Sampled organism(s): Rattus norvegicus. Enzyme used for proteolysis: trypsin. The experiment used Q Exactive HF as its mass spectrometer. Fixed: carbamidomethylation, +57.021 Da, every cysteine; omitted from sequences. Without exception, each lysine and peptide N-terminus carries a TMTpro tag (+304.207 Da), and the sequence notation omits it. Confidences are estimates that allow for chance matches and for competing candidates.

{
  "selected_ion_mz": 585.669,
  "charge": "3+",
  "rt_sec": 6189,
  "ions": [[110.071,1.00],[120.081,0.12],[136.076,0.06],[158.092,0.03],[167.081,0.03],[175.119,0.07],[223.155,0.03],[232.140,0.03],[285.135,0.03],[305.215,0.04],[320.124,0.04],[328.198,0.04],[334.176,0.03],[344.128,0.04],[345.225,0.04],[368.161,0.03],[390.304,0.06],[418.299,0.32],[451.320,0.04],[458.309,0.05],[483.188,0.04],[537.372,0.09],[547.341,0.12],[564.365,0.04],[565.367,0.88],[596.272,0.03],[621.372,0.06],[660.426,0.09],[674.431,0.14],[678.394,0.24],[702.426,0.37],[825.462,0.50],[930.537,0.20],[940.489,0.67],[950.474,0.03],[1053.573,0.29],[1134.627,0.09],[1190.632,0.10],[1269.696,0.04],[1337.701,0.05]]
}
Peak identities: imm H = 110.071; imm F = 120.081; imm Y = 136.076; y(1)-NH3 = 158.092; y(1) = 175.119; y(2) = 232.140; int. FH = 285.135; cleaved tag = 305.215; int. DFG = 320.124; y(3)-NH3 = 328.198; int. GYI = 334.176; y(3) = 345.225; int. FGY = 368.161; a(1) = 390.304; b(1) = 418.299; y(4) = 458.309; int. DFGY = 483.188; a(2) = 537.372; b(2) = 565.367; y(5) = 621.372; a(3) = 674.431; y(6) = 678.394; b(3) = 702.426; y(7) = 825.462; b(5) = 930.537; y(8) = 940.489; y(9) = 1053.573; b(7) = 1134.627; y(10) = 1190.632; y(11) = 1337.701
Top candidate: LFHIDFGYILGR (almost certain)
Mods: only the fixed ones
Formula: C79[13C]7H128N18[15N]2O19
Monoisotopic mass: 1753.9840 Da
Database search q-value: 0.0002
Neutral mass: 1753.985 Da